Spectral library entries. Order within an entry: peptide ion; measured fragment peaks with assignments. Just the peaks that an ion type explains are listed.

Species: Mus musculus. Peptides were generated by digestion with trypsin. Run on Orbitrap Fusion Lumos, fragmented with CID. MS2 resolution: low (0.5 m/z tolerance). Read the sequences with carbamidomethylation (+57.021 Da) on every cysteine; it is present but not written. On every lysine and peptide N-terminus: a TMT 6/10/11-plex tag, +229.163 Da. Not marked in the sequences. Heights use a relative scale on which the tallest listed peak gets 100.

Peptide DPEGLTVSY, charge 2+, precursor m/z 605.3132
941.5; 100 = b7
269.0; 48 = y2
741.4; 48 = b5
596.4; 25 = precursor-18^2
469.3; 23 = y4
842.4; 17 = b6
824.3; 14 = b6-18
368.1; 6 = y3
571.2; 6 = b3
1028.3; 6 = b8
181.9; 4 = y1
865.4; 3 = y8
1010.4; 3 = b8-18
345.1; 3 = b1
639.3; 3 = y6
P(correct): 99%